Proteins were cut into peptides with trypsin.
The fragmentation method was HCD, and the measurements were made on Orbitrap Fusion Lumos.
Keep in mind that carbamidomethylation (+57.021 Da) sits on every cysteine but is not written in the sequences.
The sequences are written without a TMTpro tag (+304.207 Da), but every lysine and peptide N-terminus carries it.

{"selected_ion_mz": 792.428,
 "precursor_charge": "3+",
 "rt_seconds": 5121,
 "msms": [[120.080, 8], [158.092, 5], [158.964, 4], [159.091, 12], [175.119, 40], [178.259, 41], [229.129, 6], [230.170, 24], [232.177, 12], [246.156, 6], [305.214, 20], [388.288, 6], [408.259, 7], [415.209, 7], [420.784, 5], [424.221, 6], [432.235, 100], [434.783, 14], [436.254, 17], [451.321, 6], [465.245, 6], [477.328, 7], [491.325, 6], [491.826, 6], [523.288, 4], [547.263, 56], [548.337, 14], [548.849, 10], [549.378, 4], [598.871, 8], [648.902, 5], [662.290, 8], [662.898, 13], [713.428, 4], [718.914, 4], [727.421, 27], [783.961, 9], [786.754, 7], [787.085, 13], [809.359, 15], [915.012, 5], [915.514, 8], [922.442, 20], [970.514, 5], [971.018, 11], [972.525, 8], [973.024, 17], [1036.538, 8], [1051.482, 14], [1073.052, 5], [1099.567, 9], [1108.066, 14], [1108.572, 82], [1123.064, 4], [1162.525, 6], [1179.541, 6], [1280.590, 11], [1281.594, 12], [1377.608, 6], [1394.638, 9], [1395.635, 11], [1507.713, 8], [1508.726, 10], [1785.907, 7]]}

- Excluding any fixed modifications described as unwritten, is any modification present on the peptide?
  No.

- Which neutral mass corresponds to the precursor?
  First m/z − 1.00728, then × 3: 2374.262 Da.

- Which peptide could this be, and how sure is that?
  MKLNTQEIFDDWAR
Conf.: almost certain

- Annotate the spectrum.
  120.08 → imm(F)
158.09 → y1-NH3
159.09 → imm(W)
175.12 → y1
229.13 → y2-NH3
246.16 → y2
305.21 → whole tag
408.26 → a1
415.21 → y3-NH3
432.24 → y3
434.78 → b2++
436.25 → b1
491.33 → b3++
491.83 → b3++ M+1
547.26 → y4
598.87 → b5++
662.29 → y5
662.90 → b6++
718.91 → b7-NH3++
727.42 → b7++
783.96 → b8++
786.75 → precursor-NH3+++
787.09 → precursor-NH3+++ M+1
809.36 → y6
915.01 → b10++
915.51 → b10++ M+1
922.44 → y7
970.51 → y13++
971.02 → y13++ M+1
972.53 → b11++
973.02 → b11++ M+1
1051.48 → y8
1162.53 → y9-NH3
1179.54 → y9
1280.59 → y10
1281.59 → y10 M+1
1377.61 → y11-NH3
1394.64 → y11
1395.64 → y11 M+1
1507.71 → y12
1508.73 → y12 M+1

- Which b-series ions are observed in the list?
  b1, b2, b3, b5, b6, b7, b8, b10 and b11.

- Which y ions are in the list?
  y1, y2, y3, y4, y5, y6, y7, y8, y9, y10, y11, y12 and y13.

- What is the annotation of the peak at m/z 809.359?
  m/z 809.359 = y6; the last 6 residues (FDDWAR), charge 1+.

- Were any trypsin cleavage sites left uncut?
  Cleavage was missed after K2, for a total of 1.